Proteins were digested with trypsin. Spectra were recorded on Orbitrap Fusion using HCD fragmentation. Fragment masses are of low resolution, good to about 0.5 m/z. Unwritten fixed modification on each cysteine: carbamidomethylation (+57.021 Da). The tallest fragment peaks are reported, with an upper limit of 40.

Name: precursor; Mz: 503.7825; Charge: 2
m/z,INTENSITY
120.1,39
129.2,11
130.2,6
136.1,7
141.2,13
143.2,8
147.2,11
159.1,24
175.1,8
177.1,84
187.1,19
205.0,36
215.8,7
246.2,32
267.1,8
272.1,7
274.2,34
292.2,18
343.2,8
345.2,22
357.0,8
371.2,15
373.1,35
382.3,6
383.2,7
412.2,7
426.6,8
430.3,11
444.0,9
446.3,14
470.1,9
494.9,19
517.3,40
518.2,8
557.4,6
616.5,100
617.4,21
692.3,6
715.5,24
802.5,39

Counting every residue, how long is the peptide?
Residues: 10.

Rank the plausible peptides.
GFSVVAAEVK (confident)

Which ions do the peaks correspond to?
616.5: y6, 177.1: a2, 517.3: y5, 802.5: y8, 120.1: Imm-F, 205.0: b2, 274.2: b3-H2O, 246.2: y2, 715.5: y7, 617.4: y6 13C, 494.9: precursor-H2O++, 187.1: b2-H2O, 292.2: b3, 446.3: y4, 147.2: y1, 129.2: y1-H2O, 518.2: y5 13C

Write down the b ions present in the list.
b2 and b3.

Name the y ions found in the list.
y1, y2, y4, y5, y6, y7 and y8.